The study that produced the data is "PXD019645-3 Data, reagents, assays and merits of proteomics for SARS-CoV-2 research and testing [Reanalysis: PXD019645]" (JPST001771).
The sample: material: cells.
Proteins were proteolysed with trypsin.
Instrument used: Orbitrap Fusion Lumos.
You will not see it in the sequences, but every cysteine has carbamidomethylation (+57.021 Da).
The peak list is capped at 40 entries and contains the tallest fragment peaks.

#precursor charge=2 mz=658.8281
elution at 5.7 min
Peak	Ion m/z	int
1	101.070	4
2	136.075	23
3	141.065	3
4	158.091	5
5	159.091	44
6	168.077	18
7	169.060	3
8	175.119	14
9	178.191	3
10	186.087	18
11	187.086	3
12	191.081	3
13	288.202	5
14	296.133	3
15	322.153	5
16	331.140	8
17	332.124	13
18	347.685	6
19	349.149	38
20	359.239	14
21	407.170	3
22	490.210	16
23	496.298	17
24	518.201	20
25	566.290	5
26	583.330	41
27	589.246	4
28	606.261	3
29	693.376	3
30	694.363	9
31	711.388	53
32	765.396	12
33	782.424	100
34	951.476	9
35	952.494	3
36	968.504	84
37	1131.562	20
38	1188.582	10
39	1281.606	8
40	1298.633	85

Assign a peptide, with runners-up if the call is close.
QGYWAQSHALR
Confidence in the match: 99%

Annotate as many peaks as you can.
782.424  y7
968.504  y8
711.388  y6
159.091  imm W
583.330  y5
349.149  b3
136.075  imm Y
518.201  b4-17
1131.562  y9
168.077  b2-18
186.087  b2
496.298  y4
359.239  y3
175.119  y1
332.124  b3-17
765.396  y7-17
1188.582  y10
694.363  y6-17
951.476  y8-17
331.140  b3-18
347.685  y6-17^2
566.290  y9^2
158.091  a2
288.202  y2
101.070  a1
693.376  y6-18
169.060  b2-17
407.170  GYW internal
296.133  SHA internal
606.261  b5

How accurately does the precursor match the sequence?
-0.4 ppm, based on a calculated m/z of 658.8284.